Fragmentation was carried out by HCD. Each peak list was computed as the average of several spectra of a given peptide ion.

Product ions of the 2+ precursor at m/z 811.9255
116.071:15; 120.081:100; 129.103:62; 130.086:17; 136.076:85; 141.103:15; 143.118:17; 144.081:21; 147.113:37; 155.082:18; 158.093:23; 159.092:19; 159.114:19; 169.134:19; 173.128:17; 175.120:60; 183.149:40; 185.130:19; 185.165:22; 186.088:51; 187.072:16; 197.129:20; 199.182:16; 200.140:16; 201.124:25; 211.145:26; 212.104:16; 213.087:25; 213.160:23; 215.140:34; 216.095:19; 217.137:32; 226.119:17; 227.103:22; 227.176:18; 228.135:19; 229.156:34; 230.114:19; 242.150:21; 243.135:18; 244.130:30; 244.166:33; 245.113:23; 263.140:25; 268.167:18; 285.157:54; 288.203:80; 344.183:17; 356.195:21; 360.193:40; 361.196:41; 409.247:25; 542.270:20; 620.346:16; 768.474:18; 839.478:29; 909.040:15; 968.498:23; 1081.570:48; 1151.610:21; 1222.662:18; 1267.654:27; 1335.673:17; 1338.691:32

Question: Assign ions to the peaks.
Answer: {"y1": 175.120, "y2": 288.203, "y7": 968.498, "y8": 1081.570, "y9": 1267.654, "y10": 1338.691, "b2": 186.088, "b3": 285.157, "b4": 356.195, "b5": 542.270, "b11": 1335.673, "a2": 158.093, "AVA internal": 242.150, "imm W": 159.092}

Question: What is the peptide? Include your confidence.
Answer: {"NAVAWIEHWLDLR": "almost certain"}